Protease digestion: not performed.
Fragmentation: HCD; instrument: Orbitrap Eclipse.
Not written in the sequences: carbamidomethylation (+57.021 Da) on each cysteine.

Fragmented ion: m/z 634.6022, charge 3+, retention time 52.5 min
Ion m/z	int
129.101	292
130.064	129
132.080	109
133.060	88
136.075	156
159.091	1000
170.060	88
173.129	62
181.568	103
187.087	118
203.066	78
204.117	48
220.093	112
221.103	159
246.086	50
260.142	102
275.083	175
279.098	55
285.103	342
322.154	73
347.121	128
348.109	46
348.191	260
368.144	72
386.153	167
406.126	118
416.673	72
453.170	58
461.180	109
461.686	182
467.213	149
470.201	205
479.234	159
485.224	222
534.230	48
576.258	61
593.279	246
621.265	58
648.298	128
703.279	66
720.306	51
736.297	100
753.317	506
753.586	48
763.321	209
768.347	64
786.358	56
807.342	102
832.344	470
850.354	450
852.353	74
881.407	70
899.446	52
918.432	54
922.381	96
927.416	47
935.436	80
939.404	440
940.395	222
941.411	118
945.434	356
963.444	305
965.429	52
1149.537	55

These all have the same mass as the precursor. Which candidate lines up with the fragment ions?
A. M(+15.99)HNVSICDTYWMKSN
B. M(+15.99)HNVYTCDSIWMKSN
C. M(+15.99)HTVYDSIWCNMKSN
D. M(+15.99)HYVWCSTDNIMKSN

Best fit: C

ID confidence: near certain, 99%
Peak assignments: y(1) 133.060 | immonium Y 136.075 | immonium W 159.091 | y(2)-NH3 203.066 | y(2) 220.093 | CN internal 275.083 | b(2) 285.103 | b(3)-CH4SO 322.154 | WC internal 347.121 | y(3) 348.191 | b(3)-H2O 368.144 | b(3) 386.153 | CNM internal 406.126 | b(7)-H2O^2 416.673 | y(7)-NH3^2 461.686 | b(4)-H2O 467.213 | y(7)^2 470.201 | y(4) 479.234 | b(4) 485.224 | y(5)-NH3 576.258 | y(5) 593.279 | b(5) 648.298 | y(6)-NH3 736.297 | y(6) 753.317 | b(6) 763.321 | b(7)-H2O 832.344 | b(7) 850.354 | y(7)-NH3 922.381 | a(8) 935.436 | y(7) 939.404 | b(8)-H2O 945.434 | b(8) 963.444 | b(9) 1149.537